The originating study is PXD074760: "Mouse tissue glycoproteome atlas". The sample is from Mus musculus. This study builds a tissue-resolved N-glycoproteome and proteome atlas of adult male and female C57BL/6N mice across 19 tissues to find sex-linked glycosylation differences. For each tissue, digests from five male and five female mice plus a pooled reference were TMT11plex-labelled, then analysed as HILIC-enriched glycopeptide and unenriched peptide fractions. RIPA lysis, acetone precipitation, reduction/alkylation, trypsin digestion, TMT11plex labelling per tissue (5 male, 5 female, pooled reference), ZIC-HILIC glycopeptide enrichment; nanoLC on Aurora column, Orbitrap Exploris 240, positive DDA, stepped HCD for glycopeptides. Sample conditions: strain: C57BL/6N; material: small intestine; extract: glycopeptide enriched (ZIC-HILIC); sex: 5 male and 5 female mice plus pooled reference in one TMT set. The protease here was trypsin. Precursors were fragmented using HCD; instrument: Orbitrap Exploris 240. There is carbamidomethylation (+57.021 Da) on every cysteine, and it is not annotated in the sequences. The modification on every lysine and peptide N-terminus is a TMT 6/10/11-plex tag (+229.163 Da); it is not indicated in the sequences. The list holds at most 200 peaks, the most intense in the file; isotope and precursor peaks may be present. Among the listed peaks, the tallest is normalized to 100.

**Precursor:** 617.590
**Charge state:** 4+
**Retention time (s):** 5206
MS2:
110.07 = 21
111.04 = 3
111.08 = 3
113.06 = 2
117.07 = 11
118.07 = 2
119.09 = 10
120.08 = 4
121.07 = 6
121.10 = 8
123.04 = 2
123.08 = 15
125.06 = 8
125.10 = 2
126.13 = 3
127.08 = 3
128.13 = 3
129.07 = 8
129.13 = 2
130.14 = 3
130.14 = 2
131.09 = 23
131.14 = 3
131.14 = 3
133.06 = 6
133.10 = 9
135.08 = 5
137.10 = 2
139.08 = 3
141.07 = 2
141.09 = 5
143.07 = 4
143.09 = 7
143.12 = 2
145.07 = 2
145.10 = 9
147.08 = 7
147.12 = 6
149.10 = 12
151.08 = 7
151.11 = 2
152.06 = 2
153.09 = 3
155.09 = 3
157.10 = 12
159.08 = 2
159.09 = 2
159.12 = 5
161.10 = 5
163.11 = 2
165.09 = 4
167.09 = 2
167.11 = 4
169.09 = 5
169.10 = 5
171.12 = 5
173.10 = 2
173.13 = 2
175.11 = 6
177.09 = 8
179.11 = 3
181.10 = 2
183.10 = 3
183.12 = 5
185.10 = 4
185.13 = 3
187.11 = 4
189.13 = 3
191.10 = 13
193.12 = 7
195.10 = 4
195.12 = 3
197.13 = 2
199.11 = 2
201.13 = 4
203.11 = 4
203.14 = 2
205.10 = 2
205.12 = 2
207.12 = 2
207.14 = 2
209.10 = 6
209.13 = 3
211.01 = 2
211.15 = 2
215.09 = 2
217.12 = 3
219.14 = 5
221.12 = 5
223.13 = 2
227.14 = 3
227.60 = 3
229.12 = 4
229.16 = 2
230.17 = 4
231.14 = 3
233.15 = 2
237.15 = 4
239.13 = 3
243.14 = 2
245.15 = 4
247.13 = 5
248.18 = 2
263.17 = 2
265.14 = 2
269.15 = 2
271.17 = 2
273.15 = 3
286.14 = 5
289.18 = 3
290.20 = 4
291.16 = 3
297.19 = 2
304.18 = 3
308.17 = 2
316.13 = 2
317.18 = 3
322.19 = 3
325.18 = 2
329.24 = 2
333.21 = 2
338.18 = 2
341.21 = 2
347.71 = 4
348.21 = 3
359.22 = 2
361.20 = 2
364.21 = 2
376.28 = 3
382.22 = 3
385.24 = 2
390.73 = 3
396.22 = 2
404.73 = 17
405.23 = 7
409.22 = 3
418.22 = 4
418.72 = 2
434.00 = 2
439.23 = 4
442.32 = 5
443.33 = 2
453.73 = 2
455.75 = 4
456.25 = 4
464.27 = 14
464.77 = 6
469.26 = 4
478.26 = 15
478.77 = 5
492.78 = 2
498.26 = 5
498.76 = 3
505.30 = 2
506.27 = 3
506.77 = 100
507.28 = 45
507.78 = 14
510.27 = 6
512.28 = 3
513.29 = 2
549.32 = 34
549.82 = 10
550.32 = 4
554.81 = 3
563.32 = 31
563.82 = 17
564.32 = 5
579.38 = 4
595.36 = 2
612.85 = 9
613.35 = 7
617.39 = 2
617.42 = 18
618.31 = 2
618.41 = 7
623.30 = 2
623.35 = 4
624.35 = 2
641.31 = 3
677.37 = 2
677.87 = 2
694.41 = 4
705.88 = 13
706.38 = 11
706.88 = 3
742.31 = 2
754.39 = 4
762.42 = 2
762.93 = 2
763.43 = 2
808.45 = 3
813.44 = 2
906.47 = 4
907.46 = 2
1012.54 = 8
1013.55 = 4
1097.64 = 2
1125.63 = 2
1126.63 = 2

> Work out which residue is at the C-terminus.
A = alanine.

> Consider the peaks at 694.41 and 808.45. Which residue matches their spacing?
Between the peaks lies a gap of 114.04, matching asparagine (N), for which the residue mass is 114.04.

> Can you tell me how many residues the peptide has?
Length: 21 residues.

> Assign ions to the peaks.
Imm-H: 110.07
Imm-F: 120.08
reporter ion: 126.13
reporter ion: 128.13
reporter ion: 129.13
reporter ion: 130.14
reporter ion: 130.14
reporter ion: 131.14
reporter ion: 131.14
y2: 191.10
intact tag: 230.17
VEG internal: 286.14
b3^2+: 290.20
VHA internal: 308.17
HAI internal: 322.19
b1: 329.24
TVH internal: 338.18
b4^2+: 347.71
b4^2+ 13C: 348.21
b5-NH3^2+: 396.22
b5^2+: 404.73
b5^2+ 13C: 405.23
TVHA internal: 409.22
TTVH internal: 439.23
b2: 442.32
b2 13C: 443.33
b6-H2O^2+: 469.26
b6^2+: 478.26
b6^2+ 13C: 478.77
b7-NH3^2+: 498.26
b7-NH3^2+ 13C: 498.76
b7^2+: 506.77
b7^2+ 13C: 507.28
b7^2+ 13C2: 507.78
y5: 512.28
b8-NH3^2+: 554.81
b8^2+: 563.32
b8^2+ 13C: 563.82
b8^2+ 13C2: 564.32
b3: 579.38
b9^2+: 612.85
b9^2+ 13C: 613.35
b10^2+: 677.37
b10^2+ 13C: 677.87
b4: 694.41
b11^2+: 705.88
b11^2+ 13C: 706.38
b11^2+ 13C2: 706.88
b12^2+: 762.42
b12^2+ 13C: 762.93
b12^2+ 13C2: 763.43
b5: 808.45
y8: 813.44
b7: 1012.54
b7 13C: 1013.55
a8: 1097.64
b8: 1125.63
b8 13C: 1126.63

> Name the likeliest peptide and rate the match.
#1 VIHDNFGIVEGLMTTVHAITA: high

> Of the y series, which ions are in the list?
y2, y5 and y8.

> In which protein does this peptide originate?
Glyceraldehyde-3-phosphate dehydrogenase (Gapdh, P16858), residues 161 to 181 (other genes whose proteins hold it: 3).

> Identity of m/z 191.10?
m/z 191.10: y2, the last 2 residues (TA), charge 1+.